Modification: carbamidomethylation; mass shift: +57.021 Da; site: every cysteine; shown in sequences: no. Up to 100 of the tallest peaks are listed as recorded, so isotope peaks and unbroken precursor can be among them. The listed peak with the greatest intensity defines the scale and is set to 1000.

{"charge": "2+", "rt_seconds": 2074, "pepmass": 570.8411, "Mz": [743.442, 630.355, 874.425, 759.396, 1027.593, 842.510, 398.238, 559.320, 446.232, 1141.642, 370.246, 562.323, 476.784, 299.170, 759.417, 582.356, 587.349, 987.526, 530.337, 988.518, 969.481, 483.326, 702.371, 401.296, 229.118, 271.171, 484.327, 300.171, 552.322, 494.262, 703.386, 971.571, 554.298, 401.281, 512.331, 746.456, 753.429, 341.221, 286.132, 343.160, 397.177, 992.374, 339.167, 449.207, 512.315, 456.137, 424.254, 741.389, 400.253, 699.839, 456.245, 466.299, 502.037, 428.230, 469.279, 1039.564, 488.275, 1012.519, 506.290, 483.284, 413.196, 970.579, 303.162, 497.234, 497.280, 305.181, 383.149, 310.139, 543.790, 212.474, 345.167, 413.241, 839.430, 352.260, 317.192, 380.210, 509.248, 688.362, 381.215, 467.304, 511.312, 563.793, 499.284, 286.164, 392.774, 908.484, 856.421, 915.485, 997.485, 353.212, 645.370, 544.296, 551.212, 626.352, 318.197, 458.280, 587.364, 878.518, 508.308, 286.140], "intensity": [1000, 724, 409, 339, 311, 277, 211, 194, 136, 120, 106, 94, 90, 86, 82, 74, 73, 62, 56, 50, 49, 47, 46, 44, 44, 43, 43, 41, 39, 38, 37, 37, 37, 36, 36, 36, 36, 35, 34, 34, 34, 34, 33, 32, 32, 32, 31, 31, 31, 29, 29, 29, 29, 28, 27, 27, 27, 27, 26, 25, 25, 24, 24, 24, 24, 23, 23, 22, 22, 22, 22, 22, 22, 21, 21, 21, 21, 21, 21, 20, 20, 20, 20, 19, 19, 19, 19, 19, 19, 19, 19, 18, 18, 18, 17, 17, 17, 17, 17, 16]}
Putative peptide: IGQVLALEAAR (prob. 99%)
PTMs: none | Chemical formula: C50H89N15O15 | Calculated monoisotopic mass: 1139.6663 Da | Precursor mass error: +1.2 ppm | Bond coverage: 8 of 10 | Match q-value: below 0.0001 | Organism: Caulobacter vibrioides | Observed mass: 1139.668 Da | Residues whose order the peaks leave open: A9-R11
Identified fragments: [(743.442, "y7"), (630.355, "y6"), (1027.593, "y10"), (842.510, "y8"), (398.238, "b4"), (559.320, "y5"), (446.232, "y4"), (370.246, "a4"), (562.323, "parent-NH3++"), (476.784, "y9-H2O++"), (299.170, "b3"), (582.356, "b6"), (271.171, "a3"), (300.171, "b3 isotope"), (428.230, "y4-H2O"), (970.579, "y9"), (413.241, "y8-NH3++"), (317.192, "y3")]

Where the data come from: The sample derives from Caulobacter vibrioides NA1000. The protease here was trypsin. The instrument in this experiment was timsTOF Pro.